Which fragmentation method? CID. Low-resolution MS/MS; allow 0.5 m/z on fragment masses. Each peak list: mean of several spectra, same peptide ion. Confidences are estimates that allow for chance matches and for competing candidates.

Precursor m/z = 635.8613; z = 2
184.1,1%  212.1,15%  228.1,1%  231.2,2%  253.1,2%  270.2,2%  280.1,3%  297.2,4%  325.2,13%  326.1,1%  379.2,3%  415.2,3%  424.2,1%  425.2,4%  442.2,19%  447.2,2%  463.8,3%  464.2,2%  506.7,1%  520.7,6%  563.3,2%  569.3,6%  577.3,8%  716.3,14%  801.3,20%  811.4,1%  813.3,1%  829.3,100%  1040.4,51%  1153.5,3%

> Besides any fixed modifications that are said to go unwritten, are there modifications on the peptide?
Negative.

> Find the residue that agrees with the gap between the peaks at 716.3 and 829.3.
The residue mass of leucine or isoleucine (L/I) is 113.1, which matches the gap of 113.0.

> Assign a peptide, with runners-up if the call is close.
IRPSDFIPNIV
Certainty: secure, 99%
Not ruled out: n/a

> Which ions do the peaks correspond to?
231.2 -> y2; 253.1 -> b2-NH3; 270.2 -> b2; 415.2 -> b7++; 424.2 -> y4-H2O; 425.2 -> y4-NH3; 442.2 -> y4; 463.8 -> b8++; 520.7 -> b9++; 569.3 -> b5; 577.3 -> b10++; 716.3 -> b6; 801.3 -> a7; 811.4 -> b7-H2O; 829.3 -> b7; 1040.4 -> b9; 1153.5 -> b10

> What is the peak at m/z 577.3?
You are looking at b10++ at m/z 577.3, which corresponds to the first 10 residues (IRPSDFIPNI), charge 2+.

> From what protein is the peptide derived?
Fibrinogen-like protein 1 (Fgl1, Q5M8C6), residues 304 to 314.

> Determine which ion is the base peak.
The peak at m/z 829.3 is the ion b7, which here means the first 7 residues (IRPSDFI), charge 1+.